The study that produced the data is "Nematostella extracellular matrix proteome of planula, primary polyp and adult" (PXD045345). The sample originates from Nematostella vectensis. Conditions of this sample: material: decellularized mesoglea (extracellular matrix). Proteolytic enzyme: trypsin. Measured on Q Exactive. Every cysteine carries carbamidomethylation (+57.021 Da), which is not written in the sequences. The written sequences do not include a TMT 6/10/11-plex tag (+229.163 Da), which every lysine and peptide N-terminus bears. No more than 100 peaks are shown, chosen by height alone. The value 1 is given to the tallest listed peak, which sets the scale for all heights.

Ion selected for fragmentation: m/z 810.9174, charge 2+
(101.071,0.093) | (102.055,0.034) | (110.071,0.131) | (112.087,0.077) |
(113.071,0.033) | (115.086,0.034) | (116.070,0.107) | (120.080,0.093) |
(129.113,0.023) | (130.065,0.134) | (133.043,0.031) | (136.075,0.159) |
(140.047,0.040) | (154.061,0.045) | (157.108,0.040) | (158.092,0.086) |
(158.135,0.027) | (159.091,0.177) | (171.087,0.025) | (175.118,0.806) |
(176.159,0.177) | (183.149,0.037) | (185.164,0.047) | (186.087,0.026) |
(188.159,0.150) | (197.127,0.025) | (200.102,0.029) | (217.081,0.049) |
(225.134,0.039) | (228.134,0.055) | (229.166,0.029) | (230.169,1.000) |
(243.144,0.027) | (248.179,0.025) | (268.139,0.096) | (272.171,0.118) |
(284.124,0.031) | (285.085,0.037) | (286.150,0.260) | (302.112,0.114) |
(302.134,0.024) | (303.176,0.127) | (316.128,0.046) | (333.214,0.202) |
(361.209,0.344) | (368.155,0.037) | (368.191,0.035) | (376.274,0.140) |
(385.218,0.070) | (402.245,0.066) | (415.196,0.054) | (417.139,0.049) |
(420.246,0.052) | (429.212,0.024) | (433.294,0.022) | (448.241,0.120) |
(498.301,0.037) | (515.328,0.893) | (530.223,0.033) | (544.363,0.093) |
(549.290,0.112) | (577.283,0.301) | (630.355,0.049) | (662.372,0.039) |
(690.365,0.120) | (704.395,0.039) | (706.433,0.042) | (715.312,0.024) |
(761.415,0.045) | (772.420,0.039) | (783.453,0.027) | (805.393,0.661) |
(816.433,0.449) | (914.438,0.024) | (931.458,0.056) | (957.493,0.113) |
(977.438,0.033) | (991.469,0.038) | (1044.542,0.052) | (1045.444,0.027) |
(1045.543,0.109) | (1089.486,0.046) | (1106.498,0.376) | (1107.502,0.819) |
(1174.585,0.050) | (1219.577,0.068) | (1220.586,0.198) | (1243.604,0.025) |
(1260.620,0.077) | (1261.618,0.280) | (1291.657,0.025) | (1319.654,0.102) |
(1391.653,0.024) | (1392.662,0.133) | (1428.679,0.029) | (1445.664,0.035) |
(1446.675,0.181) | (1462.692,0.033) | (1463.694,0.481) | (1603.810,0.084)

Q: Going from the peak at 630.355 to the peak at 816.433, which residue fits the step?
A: The difference is 186.078, which corresponds to tryptophan (W), residue mass 186.079.

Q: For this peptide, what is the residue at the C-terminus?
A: Arginine (R)

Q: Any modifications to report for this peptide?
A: Negative.

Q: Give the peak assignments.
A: y1 = 175.118, y2 = 303.176, y3 = 402.245, y4 = 515.328, y5 = 630.355, y6 = 816.433, y7 = 931.458, y8 = 1044.542, y10 = 1260.620, b1 = 361.209, b2 = 448.241, b3 = 577.283, b4 = 690.365, b5 = 805.393, b6 = 991.469, b7 = 1106.498, b8 = 1219.577, y1-H2O = 157.108, y1-NH3 = 158.092, y2-NH3 = 286.150, y3-NH3 = 385.218, y4-NH3 = 498.301, y7-NH3 = 914.438, a1 = 333.214, a2 = 420.246, a3 = 549.290, a4 = 662.372, internal-SE = 217.081, internal-VQ = 228.134, internal-DW = 302.112, internal-LDW = 415.196, internal-DWD = 417.139, internal-LDWD = 530.223, Imm-Q = 101.071, Imm-E = 102.055, Imm-R-NH3 = 112.087, Imm-R = 129.113, Imm-W = 159.091, cleaved tag = 230.169

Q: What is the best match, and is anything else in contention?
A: MSELDWDLVQR
Confidence in the match: 99%
Other contenders: none found

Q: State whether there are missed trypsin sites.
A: None were missed.

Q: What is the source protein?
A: Peroxisomal multifunctional enzyme type 2 (NEMVEDRAFT_v1g217427, A7STV7), residues 112 to 122.

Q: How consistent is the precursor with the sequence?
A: The calculated value is m/z 810.9163, and the resulting error is +1.4 ppm.

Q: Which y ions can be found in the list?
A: y1, y2, y3, y4, y5, y6, y7, y8 and y10.